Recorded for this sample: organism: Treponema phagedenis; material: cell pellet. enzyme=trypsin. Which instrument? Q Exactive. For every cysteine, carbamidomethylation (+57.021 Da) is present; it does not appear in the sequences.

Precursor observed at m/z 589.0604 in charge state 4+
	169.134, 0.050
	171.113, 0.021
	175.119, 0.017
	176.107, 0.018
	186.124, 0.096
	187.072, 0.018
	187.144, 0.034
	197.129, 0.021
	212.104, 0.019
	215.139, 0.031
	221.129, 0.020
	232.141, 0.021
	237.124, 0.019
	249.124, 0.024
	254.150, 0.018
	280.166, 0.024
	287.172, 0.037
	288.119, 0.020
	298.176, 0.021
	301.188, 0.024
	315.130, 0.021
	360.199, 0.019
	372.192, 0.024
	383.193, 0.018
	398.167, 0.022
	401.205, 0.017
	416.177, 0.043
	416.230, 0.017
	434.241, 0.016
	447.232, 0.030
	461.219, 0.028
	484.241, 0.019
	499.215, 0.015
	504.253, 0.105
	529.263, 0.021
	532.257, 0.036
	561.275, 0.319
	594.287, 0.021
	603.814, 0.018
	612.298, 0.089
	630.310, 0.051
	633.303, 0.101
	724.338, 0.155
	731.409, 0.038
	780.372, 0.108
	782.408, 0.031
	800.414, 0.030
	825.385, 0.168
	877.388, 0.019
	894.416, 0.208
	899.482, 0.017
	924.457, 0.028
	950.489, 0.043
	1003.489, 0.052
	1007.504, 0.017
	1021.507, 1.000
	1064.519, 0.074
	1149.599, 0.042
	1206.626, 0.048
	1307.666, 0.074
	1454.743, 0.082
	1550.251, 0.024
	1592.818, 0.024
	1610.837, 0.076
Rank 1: LTGEQTIGVFTGKPVTYGGSQGR
Certainty: 0.99
Modified residues: none
Precursor mass error: +2.2 ppm
Explained intensity: 76%
Cleavages seen: 20 of 22
Protein match: Glutamate dehydrogenase (gluD, A0A0B7GUB4)
Measured neutral mass: 2352.212 Da
Stretches of unproven order: L1-T2, G3-E4
Labelled peaks: 175.119 = y1 | 232.141 = y2 | 360.199 = y3 | 447.232 = y4 | 504.253 = y5 | 561.275 = y6 | 724.338 = y7 | 825.385 = y8 | 924.457 = y9 | 1021.507 = y10 | 1149.599 = y11 | 1206.626 = y12 | 603.814 = y12++ | 1307.666 = y13 | 1454.743 = y14 | 1610.837 = y16 | 215.139 = b2 | 401.205 = b4 | 529.263 = b5 | 630.310 = b6 | 800.414 = b8 | 899.482 = b9 | 1003.489 = y10-H2O | 1592.818 = y16-H2O | 197.129 = b2-H2O | 254.150 = b3-H2O | 383.193 = b4-H2O | 612.298 = b6-H2O | 782.408 = b8-H2O | 187.144 = a2 | 186.124 = int(GK) | 187.072 = int(GE) | 221.129 = int(FT-CO) | 249.124 = int(FT) | 280.166 = int(PVT-H2O) | 287.172 = int(TGK) | 288.119 = int(TGE) | 298.176 = int(PVT) | 315.130 = int(GEQ) | 416.177 = int(TGEQ) | 434.241 = int(FTGK)
Probably mixed in: LGINFTACGPK [z=2] - 171.113 = b2 | 301.188 = y3 | 461.219 = y4 | 532.257 = y5 | 633.303 = y6 | 780.372 = y7 | 894.416 = y8 | 1007.504 = y9 | 1064.519 = y10